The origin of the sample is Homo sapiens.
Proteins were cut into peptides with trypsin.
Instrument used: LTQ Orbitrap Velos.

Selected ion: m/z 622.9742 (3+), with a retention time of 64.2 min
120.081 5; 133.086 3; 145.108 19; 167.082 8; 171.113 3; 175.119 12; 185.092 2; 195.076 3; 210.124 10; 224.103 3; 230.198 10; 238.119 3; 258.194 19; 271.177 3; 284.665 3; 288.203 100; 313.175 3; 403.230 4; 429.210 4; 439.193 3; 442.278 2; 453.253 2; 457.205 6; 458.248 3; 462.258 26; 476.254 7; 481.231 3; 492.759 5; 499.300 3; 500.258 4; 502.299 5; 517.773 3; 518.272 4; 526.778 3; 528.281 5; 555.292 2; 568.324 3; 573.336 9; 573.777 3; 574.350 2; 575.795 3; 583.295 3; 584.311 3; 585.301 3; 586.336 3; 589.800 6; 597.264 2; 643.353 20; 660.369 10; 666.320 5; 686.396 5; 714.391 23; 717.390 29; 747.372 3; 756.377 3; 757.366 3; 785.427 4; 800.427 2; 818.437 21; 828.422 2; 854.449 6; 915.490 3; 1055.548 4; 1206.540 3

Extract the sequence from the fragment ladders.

In neutral form, the 3+ precursor at m/z 622.9742 has a mass of 1865.901 Da.

y-ion ladder, read starting at the C-terminus, from H2O plus a proton (19.018):
y1 175.119: +156.101 = R
y2 288.203: +113.084 = L/I
y3 403.230: +115.027 = D
y4 502.299: +99.069 = V
y5 573.336: +71.037 = A
y6 660.369: +87.033 = S
y7 717.390: +57.021 = G
y8 818.437: +101.047 = T
y9 915.490: +97.053 = P
Intact peptide (MH+) less the final y ion: 951.42 = a stretch of undetermined residues

b-ion ladder, read starting at the N-terminus, from a single proton (1.007):
b1 258.194: +257.187 = L/I with the terminal +144.10
b3 442.278: +184.084 = tentatively P + S, order unknown
b4 499.300: +57.022 = G
b5 586.336: +87.036 = S
b6 643.353: +57.017 = G
b7 714.391: +71.038 = A
b8 785.427: +71.036 = A

Joining the ladders at b 785.427 and y 915.490: 167.00 = S(+79.97)

That gives (+144.10)-L[184.084]GSGAAS(+79.97)PTGSAVDLR; these steps do not settle the rest. Each L may be isoleucine.

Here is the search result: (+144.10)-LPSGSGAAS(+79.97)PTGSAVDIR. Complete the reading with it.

Gap 184.084 -> PS (184.085)
The peptide's calculated mass is 1865.901 Da.

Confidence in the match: 0.99
Peak annotations: 288.203 [y2], 717.390 [y7], 714.391 [b7], 818.437 [y8], 643.353 [b6], 258.194 [b1], 145.108 [whole tag], 175.119 [y1], 660.369 [y6], 230.198 [a1], 573.336 [y5], 167.082 [internal-PS-H2O], 854.449 [b9-H3PO4], 457.205 [internal-PSGSGA], 528.281 [y11-H3PO4++], 502.299 [y4], 686.396 [a7], 492.759 [y10-H3PO4++], 403.230 [y3], 1055.548 [y11-H3PO4], 785.427 [b8], 915.490 [y9], 171.113 [internal-AV], 568.324 [b5-H2O], 458.248 [y9++], 756.377 [y17-H3PO4++], 499.300 [b4], 271.177 [y2-NH3], 586.336 [b5], 800.427 [y8-H2O], 185.092 [internal-PS], 442.278 [b3], 574.350 [y5 isotope]